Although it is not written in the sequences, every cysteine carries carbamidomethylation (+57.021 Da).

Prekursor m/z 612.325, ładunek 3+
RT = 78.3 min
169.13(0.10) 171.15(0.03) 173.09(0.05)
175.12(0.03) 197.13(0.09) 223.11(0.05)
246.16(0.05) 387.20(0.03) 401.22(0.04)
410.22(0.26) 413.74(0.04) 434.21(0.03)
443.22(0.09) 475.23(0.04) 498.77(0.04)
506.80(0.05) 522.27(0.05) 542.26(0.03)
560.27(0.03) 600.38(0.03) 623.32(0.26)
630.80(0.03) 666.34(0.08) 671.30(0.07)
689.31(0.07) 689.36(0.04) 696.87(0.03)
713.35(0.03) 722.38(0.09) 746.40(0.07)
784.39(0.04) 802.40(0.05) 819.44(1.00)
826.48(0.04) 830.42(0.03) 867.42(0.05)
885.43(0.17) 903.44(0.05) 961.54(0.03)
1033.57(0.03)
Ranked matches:
* TATQSAEITIPVTFEAR (almost certain)
PTMs: none
Chemical formula: C80H131N21O28
Intensity explained: 74%
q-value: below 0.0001
Neutral mass: 1833.953 Da
Residues the ladder does not order: T1-A2, T3-A6, F14-E15
Fragment ions: 169.13 -> int. PV-CO, 173.09 -> b2, 175.12 -> y1, 197.13 -> int. PV, 246.16 -> y2, 401.22 -> y7-H2O++, 410.22 -> y7++, 522.27 -> y4, 542.26 -> b6-H2O, 560.27 -> b6, 623.32 -> y5, 671.30 -> b7-H2O, 689.31 -> b7, 722.38 -> y6, 784.39 -> b8-H2O, 802.40 -> b8, 819.44 -> y7, 885.43 -> b9-H2O, 903.44 -> b9, 1033.57 -> y9

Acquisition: Source species: Cricetulus griseus. Recorded for this sample: strain: CHO-K1GS (non-antibody producing); material: cell pellet; medium: CD FortiCHO with 4 mM L-glutamine; treatment: cycloheximide before harvest; dose: 100 µg/ml for 5 min; time: 96 h (exponential phase). Protease used: trypsin. How were the spectra acquired? On Orbitrap Eclipse, using HCD.